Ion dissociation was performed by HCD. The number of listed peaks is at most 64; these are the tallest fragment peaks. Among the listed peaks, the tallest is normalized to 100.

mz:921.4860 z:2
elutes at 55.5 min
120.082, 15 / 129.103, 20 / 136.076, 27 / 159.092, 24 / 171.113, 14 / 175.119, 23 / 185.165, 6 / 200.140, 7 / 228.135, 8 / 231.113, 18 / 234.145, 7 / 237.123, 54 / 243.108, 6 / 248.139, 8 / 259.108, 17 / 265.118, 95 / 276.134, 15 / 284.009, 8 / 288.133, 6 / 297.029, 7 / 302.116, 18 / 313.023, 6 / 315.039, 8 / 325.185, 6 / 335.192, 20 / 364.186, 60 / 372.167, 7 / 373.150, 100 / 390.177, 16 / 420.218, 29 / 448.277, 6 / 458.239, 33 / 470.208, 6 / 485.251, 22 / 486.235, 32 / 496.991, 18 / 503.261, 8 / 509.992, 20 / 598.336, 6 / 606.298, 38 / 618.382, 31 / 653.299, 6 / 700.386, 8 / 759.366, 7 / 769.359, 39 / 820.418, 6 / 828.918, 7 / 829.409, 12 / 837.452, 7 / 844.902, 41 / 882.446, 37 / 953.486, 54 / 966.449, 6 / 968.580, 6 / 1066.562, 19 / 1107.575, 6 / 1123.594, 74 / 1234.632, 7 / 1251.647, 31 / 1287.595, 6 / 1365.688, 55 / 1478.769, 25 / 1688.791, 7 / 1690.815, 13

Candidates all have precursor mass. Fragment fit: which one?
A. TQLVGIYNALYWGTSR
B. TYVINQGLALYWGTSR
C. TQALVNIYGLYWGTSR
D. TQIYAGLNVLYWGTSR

B, sequence TYVINQGLALYWGTSR. The b and y ions that match come to 6 for A, 13 for B, 5 for C and 5 for D.

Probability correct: 0.99
Identified fragments:
136.08	Imm-Y
159.09	Imm-W
171.11	internal-GL
175.12	y1
200.14	internal-IN-CO
228.14	internal-IN
237.12	a2
243.11	internal-NQ
265.12	b2
364.19	b3
420.22	y4
606.30	y5
759.37	b7-NH3
769.36	y6
882.45	y7
953.49	y8
1066.56	y9
1123.59	y10
1251.65	y11
1365.69	y12
1478.77	y13